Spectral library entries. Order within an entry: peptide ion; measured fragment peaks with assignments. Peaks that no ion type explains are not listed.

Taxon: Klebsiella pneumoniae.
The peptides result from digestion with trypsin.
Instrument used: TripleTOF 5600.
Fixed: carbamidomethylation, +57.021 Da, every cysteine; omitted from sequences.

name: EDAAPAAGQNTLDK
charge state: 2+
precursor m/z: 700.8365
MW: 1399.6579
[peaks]
1014.522;999 <y10>
298.103;648 <b3-18>
316.113;602 <b3>
245.077;443 <b2>
846.428;391 <y8>
507.764;356 <y10(2+)>
169.097;308 <internal-AP>
775.389;237 <y7>
141.102;219 <internal-AP-28>
917.464;218 <y9>
262.140;98 <y2>
227.067;89 <b2-18>
240.136;88 <internal-AAP>
425.211;73 <internal-PAAGQ>
997.494;73 <y10-17>
102.055;70 <a1>
590.312;65 <y5>
Estimated confidence: confident

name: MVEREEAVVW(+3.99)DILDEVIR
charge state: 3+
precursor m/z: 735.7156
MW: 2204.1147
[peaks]
845.395;999 <b7>
744.421;751 <y6>
86.096;726 <imm(L/I)>
774.353;636 <b6>
944.438;636 <b8>
916.452;500 <a8>
857.511;363 <y7>
516.319;330 <y4>
175.116;318 <y1>
1162.614;318 <y9>
631.331;273 <y5>
828.363;239 <b7-17>
1043.526;229 <b9>
516.250;182 <b4>
972.552;182 <y8>
1348.596;182 <b11>
628.276;149 <b5-17>
645.295;148 <b5>
927.418;148 <b8-17>
1261.693;91 <y10>
Estimated confidence: fairly confident